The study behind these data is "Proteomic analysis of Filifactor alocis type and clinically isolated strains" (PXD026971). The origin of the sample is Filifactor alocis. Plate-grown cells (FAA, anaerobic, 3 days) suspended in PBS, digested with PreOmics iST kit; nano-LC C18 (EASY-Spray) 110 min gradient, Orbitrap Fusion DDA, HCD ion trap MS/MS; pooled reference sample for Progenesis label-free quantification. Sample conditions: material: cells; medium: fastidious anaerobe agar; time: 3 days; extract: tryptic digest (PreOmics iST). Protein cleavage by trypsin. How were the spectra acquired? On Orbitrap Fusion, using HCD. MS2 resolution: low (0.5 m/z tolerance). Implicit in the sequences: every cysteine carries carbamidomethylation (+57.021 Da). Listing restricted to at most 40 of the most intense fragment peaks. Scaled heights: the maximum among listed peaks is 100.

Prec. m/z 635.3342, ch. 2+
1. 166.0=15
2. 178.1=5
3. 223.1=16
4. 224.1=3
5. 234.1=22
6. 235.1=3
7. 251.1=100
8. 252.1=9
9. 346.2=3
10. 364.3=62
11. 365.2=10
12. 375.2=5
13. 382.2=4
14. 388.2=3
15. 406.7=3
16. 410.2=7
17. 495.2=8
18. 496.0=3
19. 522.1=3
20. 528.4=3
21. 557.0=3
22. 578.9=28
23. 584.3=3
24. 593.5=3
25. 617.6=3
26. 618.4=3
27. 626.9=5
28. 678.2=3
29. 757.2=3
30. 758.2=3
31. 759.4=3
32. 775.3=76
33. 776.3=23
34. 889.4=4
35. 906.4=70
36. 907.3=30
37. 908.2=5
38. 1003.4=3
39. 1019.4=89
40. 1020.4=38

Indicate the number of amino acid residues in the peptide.
Number of residues: 11.

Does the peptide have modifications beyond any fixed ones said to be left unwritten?
None to report.

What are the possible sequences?
LHIMPSSELSR (prob. 0.99)

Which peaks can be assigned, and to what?
223.1 is a2; 234.1 is b2-NH3; 251.1 is b2; 346.2 is b3-H2O; 364.3 is b3; 365.2 is b3 M+1; 375.2 is y3; 388.2 is y7++; 495.2 is b4; 578.9 is y10++; 678.2 is y6; 775.3 is y7; 776.3 is y7 M+1; 889.4 is y8-NH3; 906.4 is y8; 907.3 is y8 M+1; 1019.4 is y9; 1020.4 is y9 M+1

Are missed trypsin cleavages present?
No.

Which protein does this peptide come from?
Arginine deiminase (arcA, D6GTZ4), residues 383 to 393.

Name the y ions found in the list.
y3, y6, y7, y8, y9 and y10.